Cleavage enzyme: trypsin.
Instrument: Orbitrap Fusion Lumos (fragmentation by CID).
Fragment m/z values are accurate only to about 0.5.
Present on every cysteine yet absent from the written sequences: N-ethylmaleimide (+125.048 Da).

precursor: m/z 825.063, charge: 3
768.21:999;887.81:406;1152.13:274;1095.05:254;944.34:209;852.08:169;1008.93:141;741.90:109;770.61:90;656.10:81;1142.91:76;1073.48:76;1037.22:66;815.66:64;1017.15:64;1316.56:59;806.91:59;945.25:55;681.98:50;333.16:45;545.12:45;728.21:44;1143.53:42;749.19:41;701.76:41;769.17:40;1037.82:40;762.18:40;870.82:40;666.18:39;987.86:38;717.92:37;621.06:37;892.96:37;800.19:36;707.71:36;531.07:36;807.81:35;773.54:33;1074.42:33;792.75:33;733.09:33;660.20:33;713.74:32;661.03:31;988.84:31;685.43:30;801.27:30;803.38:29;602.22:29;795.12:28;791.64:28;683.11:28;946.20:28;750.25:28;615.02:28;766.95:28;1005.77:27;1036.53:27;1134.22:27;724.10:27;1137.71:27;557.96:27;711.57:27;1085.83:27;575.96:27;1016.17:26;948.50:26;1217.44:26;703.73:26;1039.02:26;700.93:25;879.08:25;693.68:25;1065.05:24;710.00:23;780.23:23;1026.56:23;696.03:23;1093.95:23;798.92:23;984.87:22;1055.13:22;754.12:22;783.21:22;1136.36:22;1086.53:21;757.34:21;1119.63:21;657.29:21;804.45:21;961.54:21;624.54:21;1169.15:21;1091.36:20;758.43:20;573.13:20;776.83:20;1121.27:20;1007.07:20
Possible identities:
  AVNN(+0.98)GEIAYNDIHLSQMAQEVR - 0.95
Modifications: deamidation on N4; Monoisotopic mass: 2472.1703 Da; Matched intensity: 47%; Neutral mass: 2472.167 Da
Peak identities:
| m/z | ion |
|---|---|
| 656.10 | y_11++ |
| 768.21 | y_20+++ |
| 770.61 | b_8 or y_13++ |
| 852.08 | y_14++ |
| 887.81 | y_15++ |
| 944.34 | y_16++ |
| 948.50 | y_8 |
| 1008.93 | y_17++ |
| 1095.05 | y_19++ |
| 1152.13 | y_20++ |